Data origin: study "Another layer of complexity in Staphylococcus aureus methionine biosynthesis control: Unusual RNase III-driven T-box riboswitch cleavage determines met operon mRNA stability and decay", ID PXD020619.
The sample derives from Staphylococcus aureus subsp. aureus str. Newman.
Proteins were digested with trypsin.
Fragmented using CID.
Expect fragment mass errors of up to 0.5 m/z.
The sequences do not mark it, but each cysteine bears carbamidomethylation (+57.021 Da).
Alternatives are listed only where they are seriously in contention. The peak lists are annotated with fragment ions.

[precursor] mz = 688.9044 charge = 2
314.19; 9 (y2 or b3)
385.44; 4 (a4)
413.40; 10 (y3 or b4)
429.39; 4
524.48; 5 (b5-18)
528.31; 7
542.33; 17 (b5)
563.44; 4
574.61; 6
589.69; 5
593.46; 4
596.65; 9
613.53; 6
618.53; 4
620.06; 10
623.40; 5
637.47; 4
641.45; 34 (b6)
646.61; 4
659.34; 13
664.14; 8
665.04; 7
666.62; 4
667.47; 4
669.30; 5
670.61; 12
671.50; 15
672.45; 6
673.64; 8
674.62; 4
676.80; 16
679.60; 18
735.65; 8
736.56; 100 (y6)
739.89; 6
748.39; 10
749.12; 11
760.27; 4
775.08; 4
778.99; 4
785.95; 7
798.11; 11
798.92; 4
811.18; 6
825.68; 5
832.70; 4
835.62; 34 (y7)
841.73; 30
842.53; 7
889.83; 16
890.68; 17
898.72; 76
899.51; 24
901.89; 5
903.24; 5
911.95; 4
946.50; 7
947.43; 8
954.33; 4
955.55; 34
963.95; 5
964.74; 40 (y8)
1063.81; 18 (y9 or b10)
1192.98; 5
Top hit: LAEVEVPIIVER(+10.01) (very strong, 99%)
PTMs: a heavy SILAC label on R12; Bonds covered: 3 of 11; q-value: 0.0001; Organism: Staphylococcus aureus; Order not shown by the fragments: L1-V4, P7-R12